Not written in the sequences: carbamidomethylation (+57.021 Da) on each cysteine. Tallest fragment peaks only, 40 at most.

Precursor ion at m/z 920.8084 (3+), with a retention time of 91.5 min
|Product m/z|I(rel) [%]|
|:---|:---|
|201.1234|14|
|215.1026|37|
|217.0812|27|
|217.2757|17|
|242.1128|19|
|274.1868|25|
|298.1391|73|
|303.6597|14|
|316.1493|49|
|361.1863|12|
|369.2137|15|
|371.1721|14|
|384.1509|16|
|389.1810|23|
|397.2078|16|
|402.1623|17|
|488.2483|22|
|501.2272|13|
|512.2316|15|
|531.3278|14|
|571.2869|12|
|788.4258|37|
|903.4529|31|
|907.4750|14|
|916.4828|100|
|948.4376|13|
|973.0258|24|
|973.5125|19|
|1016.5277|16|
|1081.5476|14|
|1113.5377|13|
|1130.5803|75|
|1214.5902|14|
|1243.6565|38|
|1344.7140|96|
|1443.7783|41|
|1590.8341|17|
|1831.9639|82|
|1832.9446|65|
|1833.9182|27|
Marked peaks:
  274.1868 y2+ +VR
  531.3278 y4+ +KE
  788.4258 y6+ +QE
  903.4529 y7+ +D
  1016.5277 y8+ +L
  1130.5803 y9+ +N
  1243.6565 y10+ +I
  1344.7140 y11+ +T
  1443.7783 y12+ +V
  1590.8341 y13+ +F
  1831.9639 y16+ +PGS
  916.4828 y16++
  973.0258 y17++ +L
  215.1026 b2+ +VD
  316.1493 b3+ +T
  907.4750 y16-H2O++
  298.1391 b3-H2O+
  397.2078 b4-H2O+
  512.2316 b5-NH3+
  201.1234 TV internal
  217.0812 DT internal
  242.1128 PGS internal
  389.1810 PGSF internal
  402.1623 NASE internal
  488.2483 PGSFV internal
  501.2272 DQEK internal
First choice: VDTVNASELPGSFVTINLDQEKEVR
Certainty: 99%
Modified residues: none | Calculated monoisotopic mass: 2759.3978 Da | Intensity explained: 78% | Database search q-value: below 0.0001 | Protein's organism: Streptococcus mutans | Precursor neutral mass: 2759.403 Da | Stretches of unproven order: V1-D2, V4-E8, P10-S12, Q20-E21, K22-E23, V24-R25

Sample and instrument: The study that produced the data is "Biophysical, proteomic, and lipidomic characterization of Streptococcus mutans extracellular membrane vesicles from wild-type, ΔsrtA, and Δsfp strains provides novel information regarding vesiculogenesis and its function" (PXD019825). Sample from Streptococcus mutans serotype C. Sample conditions: material: cytoplasmic membrane; medium: Terleckyj defined medium; genotype: wild type. The proteins had been digested by trypsin. The experiment used Q Exactive HF as its mass spectrometer.